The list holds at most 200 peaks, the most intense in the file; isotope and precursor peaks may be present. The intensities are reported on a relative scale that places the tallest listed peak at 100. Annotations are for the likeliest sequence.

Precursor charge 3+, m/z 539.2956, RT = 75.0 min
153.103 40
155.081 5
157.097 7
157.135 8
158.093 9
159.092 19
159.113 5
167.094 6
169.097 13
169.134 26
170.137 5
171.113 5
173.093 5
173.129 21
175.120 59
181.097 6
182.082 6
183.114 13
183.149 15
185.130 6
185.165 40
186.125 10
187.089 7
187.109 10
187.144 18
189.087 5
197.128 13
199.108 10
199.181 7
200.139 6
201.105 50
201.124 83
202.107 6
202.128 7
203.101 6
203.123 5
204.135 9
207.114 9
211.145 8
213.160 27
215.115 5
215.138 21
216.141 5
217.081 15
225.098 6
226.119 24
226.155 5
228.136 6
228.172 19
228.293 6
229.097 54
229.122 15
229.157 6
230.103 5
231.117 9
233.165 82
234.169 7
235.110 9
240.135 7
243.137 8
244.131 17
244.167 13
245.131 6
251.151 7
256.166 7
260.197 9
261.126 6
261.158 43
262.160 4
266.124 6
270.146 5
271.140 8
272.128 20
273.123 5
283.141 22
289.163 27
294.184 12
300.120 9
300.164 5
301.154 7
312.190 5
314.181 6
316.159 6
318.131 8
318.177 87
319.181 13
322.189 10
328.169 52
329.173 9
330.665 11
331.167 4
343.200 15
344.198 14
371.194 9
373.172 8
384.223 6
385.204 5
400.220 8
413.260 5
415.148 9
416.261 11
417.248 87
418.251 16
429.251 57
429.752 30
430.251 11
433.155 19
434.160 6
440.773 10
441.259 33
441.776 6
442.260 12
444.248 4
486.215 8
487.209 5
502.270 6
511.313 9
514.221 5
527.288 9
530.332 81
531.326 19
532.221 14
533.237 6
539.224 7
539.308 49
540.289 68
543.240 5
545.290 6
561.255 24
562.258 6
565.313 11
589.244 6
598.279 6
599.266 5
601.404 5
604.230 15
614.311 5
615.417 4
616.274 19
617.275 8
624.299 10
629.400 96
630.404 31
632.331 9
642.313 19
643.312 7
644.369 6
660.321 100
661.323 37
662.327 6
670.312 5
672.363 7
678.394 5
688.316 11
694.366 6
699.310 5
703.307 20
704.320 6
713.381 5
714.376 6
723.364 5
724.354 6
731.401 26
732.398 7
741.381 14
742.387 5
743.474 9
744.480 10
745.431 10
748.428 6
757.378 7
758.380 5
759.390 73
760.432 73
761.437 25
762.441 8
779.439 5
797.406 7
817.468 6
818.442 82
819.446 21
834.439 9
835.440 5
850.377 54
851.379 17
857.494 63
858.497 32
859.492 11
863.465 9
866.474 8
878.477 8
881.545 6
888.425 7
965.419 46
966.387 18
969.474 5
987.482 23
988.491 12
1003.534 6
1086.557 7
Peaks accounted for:
- y2, 261.158
- y3, 318.177
- y4, 417.248
- y5, 530.332
- y6, 629.400
- y8, 857.494
- y8^2+, 429.251
- b2, 228.172
- b3, 343.200
- b4, 444.248
- b5, 545.290
- b6, 660.321
- b6^2+, 330.665
- b7, 759.390
- b9, 987.482
- b10, 1086.557
- y2-NH3, 244.131
- y3-NH3, 301.154
- y4-NH3, 400.220
- b2-NH3, 211.145
- b5-H2O, 527.288
- b6-H2O, 642.313
- b7-H2O, 741.381
- b7-H2O^2+, 371.194
- b9-H2O, 969.474
- a6, 632.331
- int. VGN, 271.140
- int. DTT-H2O, 300.120
- int. DTT, 318.131
- int. VPM, 328.169
- int. LVGN, 384.223
- int. DTTD, 433.155
- y2 isotope, 262.160
- y3 isotope, 319.181
- int. VPM isotope, 329.173
- b6^2+ isotope, 331.167
- y4 isotope, 418.251
- y8^2+ isotope, 429.752
- y8^2+ 2nd isotope, 430.251
- int. DTTD isotope, 434.160
- y6 isotope, 630.404
- b6-H2O isotope, 643.312
- b6 isotope, 661.323
- b6 2nd isotope, 662.327
- b7-H2O isotope, 742.387
- y8 isotope, 858.497
- y8 2nd isotope, 859.492
- b9 isotope, 988.491
Match: VKDTTDVPMVLVGNK, 99%
Mods: none; Molecular formula: C70H122N18O23S; Error: -0.1 ppm; Bonds covered: 11 of 14; Source protein: small monomeric GTPase (ras3, Q5KT57); Residues: 103-117; Order not fixed by the main ion series: V1-K2, P8-M9, N14-K15

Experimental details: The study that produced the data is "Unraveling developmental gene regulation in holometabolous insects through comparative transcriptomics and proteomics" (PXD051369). Organism of origin: Bombyx mori. Sample details: material: whole animal; time: egg, freshly laid (white); stage: egg. Enzymatic digestion was performed using trypsin. The measurements used Orbitrap Exploris 480 as the mass spectrometer and HCD for fragmentation.